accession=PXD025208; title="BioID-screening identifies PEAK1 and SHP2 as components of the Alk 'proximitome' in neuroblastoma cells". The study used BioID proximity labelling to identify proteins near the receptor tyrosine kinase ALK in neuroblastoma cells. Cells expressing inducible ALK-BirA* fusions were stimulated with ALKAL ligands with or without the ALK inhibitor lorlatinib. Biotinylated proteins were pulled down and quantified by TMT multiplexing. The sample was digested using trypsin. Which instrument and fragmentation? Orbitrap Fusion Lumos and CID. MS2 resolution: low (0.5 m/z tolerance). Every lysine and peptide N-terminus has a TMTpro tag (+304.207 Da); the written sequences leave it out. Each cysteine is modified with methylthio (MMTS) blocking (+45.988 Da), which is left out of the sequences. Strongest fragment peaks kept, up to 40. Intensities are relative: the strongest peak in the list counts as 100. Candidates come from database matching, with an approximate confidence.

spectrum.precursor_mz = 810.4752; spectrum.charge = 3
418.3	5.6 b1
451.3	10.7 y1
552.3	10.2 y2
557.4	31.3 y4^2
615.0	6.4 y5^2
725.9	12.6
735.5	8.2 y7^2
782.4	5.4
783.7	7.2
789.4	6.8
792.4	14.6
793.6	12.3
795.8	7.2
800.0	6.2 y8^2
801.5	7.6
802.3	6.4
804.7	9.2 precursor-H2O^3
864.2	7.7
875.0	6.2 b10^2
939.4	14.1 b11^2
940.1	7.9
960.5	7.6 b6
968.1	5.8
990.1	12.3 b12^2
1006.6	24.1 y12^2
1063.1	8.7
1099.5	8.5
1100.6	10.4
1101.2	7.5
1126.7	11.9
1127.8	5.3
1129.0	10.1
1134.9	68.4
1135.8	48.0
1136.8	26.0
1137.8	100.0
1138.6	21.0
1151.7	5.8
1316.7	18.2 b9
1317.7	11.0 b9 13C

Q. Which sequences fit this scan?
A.
1. IGQVEEQIDKETK [99%]

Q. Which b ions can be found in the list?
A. b1, b6, b9, b10, b11 and b12.

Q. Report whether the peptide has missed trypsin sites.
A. After K10; 1 in total.

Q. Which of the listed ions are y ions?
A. y1, y2, y4, y5, y7, y8 and y12.

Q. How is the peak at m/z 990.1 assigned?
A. The identity of the m/z 990.1 peak is b12^2: the first 12 residues (IGQVEEQIDKET), charge 2+.